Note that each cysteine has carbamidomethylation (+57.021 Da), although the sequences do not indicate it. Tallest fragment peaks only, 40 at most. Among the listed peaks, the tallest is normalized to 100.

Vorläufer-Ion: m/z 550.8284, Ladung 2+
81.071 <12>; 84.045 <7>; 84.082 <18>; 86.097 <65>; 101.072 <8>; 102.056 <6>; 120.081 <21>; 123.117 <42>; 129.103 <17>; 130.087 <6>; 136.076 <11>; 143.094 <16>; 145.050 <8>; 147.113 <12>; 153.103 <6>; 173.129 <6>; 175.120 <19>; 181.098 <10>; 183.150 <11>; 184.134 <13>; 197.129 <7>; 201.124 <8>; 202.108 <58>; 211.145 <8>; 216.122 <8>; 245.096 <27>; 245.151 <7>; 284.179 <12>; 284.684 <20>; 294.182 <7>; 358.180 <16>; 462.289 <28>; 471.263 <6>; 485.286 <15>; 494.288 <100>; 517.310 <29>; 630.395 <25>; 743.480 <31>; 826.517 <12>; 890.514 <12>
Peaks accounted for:
mz,ion
86.097,imm(L/I)
173.129,internal LS-CO
175.120,y1+
183.150,a2+
201.124,internal LS
211.145,b2+
245.096,internal PM(+15.99)
294.182,b3-CH4SO+
358.180,b3+
462.289,y9-CH4SO++
471.263,b4+
485.286,y9-H2O++
494.288,y9++
517.310,y5+
630.395,y6+
743.480,y7+
826.517,y8-CH4SO+
890.514,y8+
Putative peptide: IPM(+15.99)LLSALAR (confidence 99%)
Modifications: oxidation on M3; Molecular formula: C49H89N13O13S; Theoretical neutral mass: 1099.6424 Da; Precursor mass error: -0.1 ppm; Explained intensity: 57%; Bond coverage: 6 of 9; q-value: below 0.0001; Protein match: Glucosylceramidase, family GH30 (Esi_0015_0036, D8LFH3)

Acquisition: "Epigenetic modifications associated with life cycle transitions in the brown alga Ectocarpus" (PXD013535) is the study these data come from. The sample was sourced from Ectocarpus siliculosus. The peptides result from digestion with trypsin. MS/MS on Q Exactive HF-X, fragmentation by HCD.